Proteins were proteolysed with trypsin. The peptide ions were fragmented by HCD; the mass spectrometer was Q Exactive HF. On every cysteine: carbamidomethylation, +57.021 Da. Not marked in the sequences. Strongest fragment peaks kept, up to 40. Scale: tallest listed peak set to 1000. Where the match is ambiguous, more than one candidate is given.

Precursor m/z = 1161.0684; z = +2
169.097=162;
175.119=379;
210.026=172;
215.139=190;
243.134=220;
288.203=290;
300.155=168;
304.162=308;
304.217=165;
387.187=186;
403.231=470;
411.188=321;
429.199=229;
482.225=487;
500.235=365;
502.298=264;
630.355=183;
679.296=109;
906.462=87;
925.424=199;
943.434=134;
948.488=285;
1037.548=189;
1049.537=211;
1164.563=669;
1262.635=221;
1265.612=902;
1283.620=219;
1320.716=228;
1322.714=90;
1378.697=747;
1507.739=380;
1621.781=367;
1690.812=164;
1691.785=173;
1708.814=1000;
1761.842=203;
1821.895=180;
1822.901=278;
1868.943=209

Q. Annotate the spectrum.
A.
| m/z | ion |
|---|---|
| 1708.814 | y15 |
| 1265.612 | y11 |
| 1378.697 | y12 |
| 1164.563 | y10 |
| 482.225 | b5-H2O |
| 403.231 | y3 |
| 1507.739 | y13 |
| 175.119 | y1 |
| 1621.781 | y14 |
| 500.235 | b5 |
| 411.188 | b4-H2O |
| 304.162 | y2 |
| 948.488 | y8 |
| 1822.901 | y16 isotope |
| 502.298 | y4 |
| 429.199 | b4 |
| 243.134 | b2 |
| 1049.537 | y9 |
| 925.424 | b9-H2O |
| 215.139 | a2 |
| 387.187 | internal-DALS |
| 630.355 | y5 |
| 1821.895 | y16 |
| 1691.785 | b16 |
| 300.155 | internal-LAD |
| 1690.812 | y15-H2O |
| 943.434 | b9 |

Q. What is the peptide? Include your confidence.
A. ELADALSNELTS[Formyl]TGNFQVVER
Est. probability: 90%

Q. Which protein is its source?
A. Sll1835 protein (sll1835, P73111), residues 65 to 85.

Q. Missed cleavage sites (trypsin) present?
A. None were missed.